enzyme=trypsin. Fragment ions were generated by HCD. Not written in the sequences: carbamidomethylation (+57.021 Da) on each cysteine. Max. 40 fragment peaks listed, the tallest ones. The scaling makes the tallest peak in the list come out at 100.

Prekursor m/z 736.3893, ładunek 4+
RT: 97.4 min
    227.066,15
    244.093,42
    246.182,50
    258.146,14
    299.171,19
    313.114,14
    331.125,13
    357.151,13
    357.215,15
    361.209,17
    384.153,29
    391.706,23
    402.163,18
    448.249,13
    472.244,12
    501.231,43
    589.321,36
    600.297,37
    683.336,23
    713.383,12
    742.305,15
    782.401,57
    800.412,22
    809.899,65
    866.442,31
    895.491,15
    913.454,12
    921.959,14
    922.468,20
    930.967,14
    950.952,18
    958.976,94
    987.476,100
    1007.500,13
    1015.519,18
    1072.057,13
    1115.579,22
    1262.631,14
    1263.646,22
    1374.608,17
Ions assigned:
- 987.476: y8
- 958.976: y17²⁺
- 809.899: y14²⁺
- 782.401: b8-H2O
- 246.182: y2
- 501.231: b5
- 244.093: b2
- 600.297: b6
- 589.321: y5
- 866.442: y15²⁺
- 384.153: b4-H2O
- 800.412: b8
- 1115.579: y9
- 922.468: y16-NH3²⁺ iso1
- 299.171: internal LGQ
- 1015.519: y18²⁺
- 402.163: b4
- 361.209: y3
- 227.066: b2-NH3
- 895.491: b9-H2O
- 742.305: internal PWDVED
- 357.215: internal SAVV
- 1262.631: y10
- 258.146: internal SAV
- 313.114: b3-H2O
- 921.959: y16-NH3²⁺
- 1072.057: y19²⁺
- 331.125: b3
- 357.151: internal GNNA
- 713.383: b7
- 472.244: y4-H2O
First choice: DQSAVVLSLLGQLGNNAFKPWDVEDVK
Chance of being right: 0.99
Next best: none
Molecular formula: C132H208N34O42; Mass error: +3.2 ppm; Share of listed intensity explained: 85%; Measured neutral mass: 2941.528 Da; Stretches of unproven order: D1-Q2, G11-Q12, G14-A17, P20-D22, V23-E24, V26-K27